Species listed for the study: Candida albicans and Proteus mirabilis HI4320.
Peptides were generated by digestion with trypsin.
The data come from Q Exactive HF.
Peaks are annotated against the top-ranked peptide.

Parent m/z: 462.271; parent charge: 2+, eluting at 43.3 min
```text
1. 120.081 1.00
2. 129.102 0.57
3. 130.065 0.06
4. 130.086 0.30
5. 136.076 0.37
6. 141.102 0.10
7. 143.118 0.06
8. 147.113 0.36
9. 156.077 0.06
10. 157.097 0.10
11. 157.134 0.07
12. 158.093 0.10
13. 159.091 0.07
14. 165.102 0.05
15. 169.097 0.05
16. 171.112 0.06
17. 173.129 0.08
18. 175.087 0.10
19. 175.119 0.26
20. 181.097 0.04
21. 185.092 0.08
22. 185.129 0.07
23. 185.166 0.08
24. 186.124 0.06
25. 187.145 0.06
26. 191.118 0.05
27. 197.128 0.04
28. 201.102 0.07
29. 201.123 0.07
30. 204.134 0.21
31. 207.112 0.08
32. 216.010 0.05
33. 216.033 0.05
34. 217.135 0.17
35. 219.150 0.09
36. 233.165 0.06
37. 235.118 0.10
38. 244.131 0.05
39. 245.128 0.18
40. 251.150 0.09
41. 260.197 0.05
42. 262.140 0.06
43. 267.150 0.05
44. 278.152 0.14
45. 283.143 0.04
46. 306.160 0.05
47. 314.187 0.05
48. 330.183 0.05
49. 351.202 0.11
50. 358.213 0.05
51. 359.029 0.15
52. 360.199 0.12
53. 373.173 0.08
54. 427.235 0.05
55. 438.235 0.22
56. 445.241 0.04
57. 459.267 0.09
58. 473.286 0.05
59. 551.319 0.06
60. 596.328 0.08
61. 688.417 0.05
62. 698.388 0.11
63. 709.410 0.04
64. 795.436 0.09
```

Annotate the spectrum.
147.113 (y1 +K); 204.134 (y2 +G); 351.202 (y3 +F); 438.235 (y4 +S); 551.319 (y5 +L); 698.388 (y6 +F); 795.436 (y7 +P); 129.102 (y1-H2O); 130.086 (y1-NH3); 186.124 (y2-H2O); 358.213 (PFL internal); 120.081 (immonium F)

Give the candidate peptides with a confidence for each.
#1 KPFLSFGK 99%

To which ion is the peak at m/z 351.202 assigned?
mz=351.202; ion=y3; description=the last 3 residues (FGK), charge 1+